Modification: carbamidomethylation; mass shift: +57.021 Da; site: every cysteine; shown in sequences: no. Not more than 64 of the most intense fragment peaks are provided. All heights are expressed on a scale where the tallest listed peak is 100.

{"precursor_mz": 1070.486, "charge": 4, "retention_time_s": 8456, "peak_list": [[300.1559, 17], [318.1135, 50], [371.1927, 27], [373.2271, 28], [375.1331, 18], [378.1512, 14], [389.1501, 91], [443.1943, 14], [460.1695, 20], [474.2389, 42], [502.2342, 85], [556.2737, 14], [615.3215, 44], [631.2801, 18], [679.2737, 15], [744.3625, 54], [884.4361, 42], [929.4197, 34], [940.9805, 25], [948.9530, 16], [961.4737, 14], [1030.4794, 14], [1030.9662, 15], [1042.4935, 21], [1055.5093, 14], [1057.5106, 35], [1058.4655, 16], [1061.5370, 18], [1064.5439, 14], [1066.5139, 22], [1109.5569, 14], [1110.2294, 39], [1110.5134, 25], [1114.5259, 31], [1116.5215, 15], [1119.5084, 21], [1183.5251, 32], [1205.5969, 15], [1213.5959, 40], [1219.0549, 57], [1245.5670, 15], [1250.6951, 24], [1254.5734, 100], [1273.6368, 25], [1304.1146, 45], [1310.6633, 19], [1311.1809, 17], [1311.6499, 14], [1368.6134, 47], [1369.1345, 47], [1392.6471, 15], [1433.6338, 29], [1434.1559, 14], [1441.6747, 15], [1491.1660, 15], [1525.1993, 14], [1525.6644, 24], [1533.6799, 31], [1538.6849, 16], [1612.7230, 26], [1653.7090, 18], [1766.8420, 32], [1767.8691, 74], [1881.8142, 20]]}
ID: MADAILEGQQGVSNEEVAAEQNIDLDEKEKSEETEATEE [highly likely, 90%]
Modified residues: none
Explained intensity: 52%
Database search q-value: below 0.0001
Protein's organism: Staphylococcus aureus
Order taken from the database: M1-D3, G8-Q10, S13-E15, E20-I23, D24-L25, E27-E33, T34-A36, T37-E39
Assignments: internal DAI 300.1559, b3 318.1135, internal ADAI 371.1927, y3 378.1512, b4 389.1501, internal EGQQ 443.1943, internal SNEE 460.1695, a5 474.2389, b5 502.2342, b6 615.3215, y6 679.2737, b7 744.3625, b10 1057.5106, b11 1114.5259, y20^2 1183.5251, b12 1213.5959, y21^2 1219.0549, y22-H2O^2 1245.5670, y22^2 1254.5734, y23^2 1304.1146, y24^2 1368.6134, y27^2 1533.6799, y13 1538.6849, y14 1653.7090, y16 1881.8142

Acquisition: In terms of species, the sample is from Staphylococcus aureus. The study examines how the atypical small RNA RsaC of Staphylococcus aureus controls the oxidative stress response, manganese import and nutritional immunity. Label-free proteomics compared cytoplasmic proteins of tested strains grown for 6 h in BHI or in manganese-depleted (chelex-treated) BHI with or without added MnCl2. The peptides result from digestion with trypsin.